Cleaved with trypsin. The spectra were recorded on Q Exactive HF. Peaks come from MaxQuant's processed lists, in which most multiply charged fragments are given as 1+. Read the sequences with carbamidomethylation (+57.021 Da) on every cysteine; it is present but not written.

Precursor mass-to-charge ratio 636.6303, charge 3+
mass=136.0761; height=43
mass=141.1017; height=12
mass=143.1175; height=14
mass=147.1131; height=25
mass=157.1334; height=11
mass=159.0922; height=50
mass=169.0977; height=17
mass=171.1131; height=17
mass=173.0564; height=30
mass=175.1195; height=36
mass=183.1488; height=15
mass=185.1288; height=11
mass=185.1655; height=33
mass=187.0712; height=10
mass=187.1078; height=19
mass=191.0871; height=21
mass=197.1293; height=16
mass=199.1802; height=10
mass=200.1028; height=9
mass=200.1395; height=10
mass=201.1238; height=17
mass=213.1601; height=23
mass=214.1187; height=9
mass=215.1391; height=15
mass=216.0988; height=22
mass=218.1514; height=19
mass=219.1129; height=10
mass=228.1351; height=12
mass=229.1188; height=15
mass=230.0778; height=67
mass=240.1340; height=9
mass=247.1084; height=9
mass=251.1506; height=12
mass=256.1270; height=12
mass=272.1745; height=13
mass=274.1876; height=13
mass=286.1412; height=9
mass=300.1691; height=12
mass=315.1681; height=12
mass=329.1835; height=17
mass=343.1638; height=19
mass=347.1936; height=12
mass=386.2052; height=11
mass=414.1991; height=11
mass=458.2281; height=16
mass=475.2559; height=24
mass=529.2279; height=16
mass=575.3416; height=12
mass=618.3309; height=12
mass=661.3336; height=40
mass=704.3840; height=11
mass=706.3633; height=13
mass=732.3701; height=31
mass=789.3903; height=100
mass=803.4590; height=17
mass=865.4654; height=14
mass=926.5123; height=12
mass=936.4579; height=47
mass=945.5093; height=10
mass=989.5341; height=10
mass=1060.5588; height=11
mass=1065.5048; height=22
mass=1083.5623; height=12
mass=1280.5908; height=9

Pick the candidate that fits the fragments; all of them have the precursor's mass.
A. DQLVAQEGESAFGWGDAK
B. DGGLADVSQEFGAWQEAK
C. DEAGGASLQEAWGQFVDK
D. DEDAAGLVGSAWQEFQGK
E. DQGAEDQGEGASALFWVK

Select B (DGGLADVSQEFGAWQEAK). Matched b and y fragment ions: 2 for A, 15 for B, 1 for C, 2 for D and 1 for E.

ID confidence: near certain
Annotation:
789.3903	y7
230.0778	b3
159.0922	W immonium
936.4579	y8
661.3336	y5
732.3701	y6
173.0564	b2
147.1131	y1
475.2559	y4
216.0988	int SQ
1065.5048	y9
187.1078	int VS
343.1638	b4
218.1514	y2
201.1238	y2-NH3
329.1835	y3-H2O
169.0977	int VS-H2O
171.1131	int GL
458.2281	y4-NH3
529.2279	b6
143.1175	int GL-CO
315.1681	a4
228.1351	int GGL
347.1936	y3
157.1334	int LA-CO
386.2052	a5
185.1288	int LA
414.1991	b5
200.1395	y2-H2O
187.0712	int AD
286.1412	int ADV
1280.5908	y11